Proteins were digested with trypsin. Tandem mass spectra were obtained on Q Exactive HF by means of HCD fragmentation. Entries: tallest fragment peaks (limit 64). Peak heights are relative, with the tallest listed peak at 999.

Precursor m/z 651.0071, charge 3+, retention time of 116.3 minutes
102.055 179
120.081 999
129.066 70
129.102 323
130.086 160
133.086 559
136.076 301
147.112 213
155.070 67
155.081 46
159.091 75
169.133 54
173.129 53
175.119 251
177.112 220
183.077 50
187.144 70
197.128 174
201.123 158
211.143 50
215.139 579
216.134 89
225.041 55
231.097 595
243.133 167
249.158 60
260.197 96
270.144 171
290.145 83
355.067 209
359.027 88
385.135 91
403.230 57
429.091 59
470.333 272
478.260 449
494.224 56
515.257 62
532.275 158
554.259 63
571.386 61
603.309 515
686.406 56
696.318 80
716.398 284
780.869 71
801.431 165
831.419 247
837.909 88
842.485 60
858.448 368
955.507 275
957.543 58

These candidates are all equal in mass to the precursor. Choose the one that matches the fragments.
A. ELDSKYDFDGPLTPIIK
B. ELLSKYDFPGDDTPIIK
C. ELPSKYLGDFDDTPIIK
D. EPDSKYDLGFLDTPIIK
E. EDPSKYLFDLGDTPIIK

The peptide is ELLSKYDFPGDDTPIIK (B).

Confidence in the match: 0.99
Peaks accounted for:
147.112 y1
260.197 y2
187.144 y3++
470.333 y4
571.386 y5
686.406 y6
801.431 y7
858.448 y8
955.507 y9
478.260 y9++
243.133 b2
129.102 y1-H2O
130.086 y1-NH3
716.398 b6-H2O
831.419 b7-H2O
780.869 b14-H2O++
837.909 b15-NH3++
102.055 a1
215.139 a2
155.081 int(PG)
173.129 int(LS-CO)
201.123 int(LS)
211.143 int(PI)
216.134 int(SK)
385.135 int(PGDD)
494.224 int(SKYD)
554.259 int(KYDF)
120.081 imm(F)
136.076 imm(Y)